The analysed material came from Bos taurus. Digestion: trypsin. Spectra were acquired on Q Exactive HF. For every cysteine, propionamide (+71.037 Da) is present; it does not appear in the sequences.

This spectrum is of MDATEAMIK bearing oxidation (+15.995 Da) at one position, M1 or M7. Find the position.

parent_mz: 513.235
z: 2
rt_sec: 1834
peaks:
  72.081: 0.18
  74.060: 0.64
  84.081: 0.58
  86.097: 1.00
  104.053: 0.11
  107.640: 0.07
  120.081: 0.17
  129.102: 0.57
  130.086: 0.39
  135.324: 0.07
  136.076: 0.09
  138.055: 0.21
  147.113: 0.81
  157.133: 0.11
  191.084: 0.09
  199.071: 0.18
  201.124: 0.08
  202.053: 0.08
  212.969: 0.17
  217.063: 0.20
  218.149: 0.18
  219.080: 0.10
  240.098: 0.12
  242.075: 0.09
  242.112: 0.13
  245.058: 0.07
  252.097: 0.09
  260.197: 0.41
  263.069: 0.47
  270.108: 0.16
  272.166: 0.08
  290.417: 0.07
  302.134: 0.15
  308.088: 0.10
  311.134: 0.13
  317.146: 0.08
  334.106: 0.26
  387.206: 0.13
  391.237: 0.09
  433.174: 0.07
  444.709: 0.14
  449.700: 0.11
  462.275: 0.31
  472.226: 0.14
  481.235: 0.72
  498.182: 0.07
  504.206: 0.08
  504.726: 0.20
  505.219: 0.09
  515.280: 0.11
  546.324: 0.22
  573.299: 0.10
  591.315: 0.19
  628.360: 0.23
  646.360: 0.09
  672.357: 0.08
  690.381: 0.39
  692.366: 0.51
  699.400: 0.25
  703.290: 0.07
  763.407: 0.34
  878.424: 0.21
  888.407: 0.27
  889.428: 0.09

Modified at M1: M[Oxidation]DATEAMIK. On the basis of b2 at 263.069, y6 at 692.366 and y7 at 763.407, the site that fits is M1, not M7.

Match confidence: secure
Annotated peaks:
86.097: L/I immonium
147.113: y1
481.235: prec-CH4SO^2+
74.060: T immonium
84.081: K-NH3 immonium
129.102: y1-H2O
692.366: y6
263.069: b2
260.197: y2
130.086: y1-NH3
763.407: y7
462.275: y4
334.106: b3
878.424: y8
504.726: prec-NH3^2+
591.315: y5
199.071: b2-CH4SO
270.108: b3-CH4SO
302.134: int. ATE
104.053: M immonium
573.299: y5-H2O
391.237: y3
433.174: int. TEAM
245.058: b2-H2O
Likely also present: KSEIGIAM[Oxidation]GSGTAVAK, 3+, precursor 512.61. Ions: y2 218.149, b5 515.280, y6 546.324, y8 690.381, b7 699.400